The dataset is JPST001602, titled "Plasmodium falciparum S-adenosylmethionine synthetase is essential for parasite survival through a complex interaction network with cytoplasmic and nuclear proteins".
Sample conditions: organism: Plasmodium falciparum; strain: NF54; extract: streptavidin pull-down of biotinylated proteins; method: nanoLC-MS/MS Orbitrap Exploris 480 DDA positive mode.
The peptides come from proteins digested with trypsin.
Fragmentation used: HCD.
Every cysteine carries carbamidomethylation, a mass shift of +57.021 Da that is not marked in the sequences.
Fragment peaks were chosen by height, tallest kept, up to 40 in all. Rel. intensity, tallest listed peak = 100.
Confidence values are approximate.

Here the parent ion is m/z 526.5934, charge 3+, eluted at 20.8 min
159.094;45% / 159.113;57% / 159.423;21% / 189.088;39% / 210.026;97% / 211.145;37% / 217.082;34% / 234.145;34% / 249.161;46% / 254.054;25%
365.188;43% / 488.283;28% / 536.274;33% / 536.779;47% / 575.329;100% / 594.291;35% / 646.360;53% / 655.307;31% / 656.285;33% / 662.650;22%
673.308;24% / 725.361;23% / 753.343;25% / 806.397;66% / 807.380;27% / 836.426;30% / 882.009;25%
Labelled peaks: 234.15 = y_2+ +SK | 365.19 = y_3+ +M | 575.33 = y_5+ +PI | 646.36 = y_6+ +A | 806.40 = y_7+ +C | 725.36 = y_13++ | 673.31 = b_6+ | 655.31 = b_6-H2O+ | 656.29 = b_6-NH3+
Candidate: QKEAESVCAPIMSK (secure, 99%)
PTMs: only the fixed ones
Molecular formula: C65H112N18O23S2
Share of listed intensity explained: 38%